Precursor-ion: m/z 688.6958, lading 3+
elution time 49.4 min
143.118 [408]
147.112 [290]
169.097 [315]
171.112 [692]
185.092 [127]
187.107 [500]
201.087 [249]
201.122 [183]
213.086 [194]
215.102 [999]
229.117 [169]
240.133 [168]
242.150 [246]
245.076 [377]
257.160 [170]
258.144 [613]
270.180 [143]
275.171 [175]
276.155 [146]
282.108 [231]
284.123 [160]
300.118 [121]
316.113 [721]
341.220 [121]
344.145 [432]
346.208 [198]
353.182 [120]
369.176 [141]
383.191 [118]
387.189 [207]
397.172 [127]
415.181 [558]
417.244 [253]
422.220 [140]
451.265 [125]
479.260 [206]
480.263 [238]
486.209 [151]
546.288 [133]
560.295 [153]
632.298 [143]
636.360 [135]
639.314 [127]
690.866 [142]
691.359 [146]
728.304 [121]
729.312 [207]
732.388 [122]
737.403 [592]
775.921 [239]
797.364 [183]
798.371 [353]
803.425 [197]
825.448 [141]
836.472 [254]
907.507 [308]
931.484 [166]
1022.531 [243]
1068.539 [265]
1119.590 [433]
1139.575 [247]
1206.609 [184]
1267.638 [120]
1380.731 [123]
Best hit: VDEAVAVLQAHQAK[+58.0055]EAAQK [0.75]
Peaks accounted for: 215.102 is b2, 316.113 is int. DEA, 258.144 is y2-17, 415.181 is b4, 187.107 is a2, 344.145 is b3, 147.112 is y1, 1068.539 is y9, 417.244 is y4, 1139.575 is y10, 242.150 is int. AVA, 775.921 is y14^2, 387.189 is a4, 346.208 is y3, 803.425 is y7, 275.171 is y2, 257.160 is y2-18, 931.484 is y8, 270.180 is int. VAV, 690.866 is y12^2, 825.448 is y15^2, 546.288 is y5, 397.172 is b4-18, 1380.731 is y12, 732.388 is y6, 341.220 is int. VLQ, 1267.638 is y11

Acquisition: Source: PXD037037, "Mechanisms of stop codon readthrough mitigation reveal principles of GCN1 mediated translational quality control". Organisms in this study: Caenorhabditis elegans and Homo sapiens. The sample was digested using trypsin. Instrument and fragmentation method: Q Exactive HF, HCD.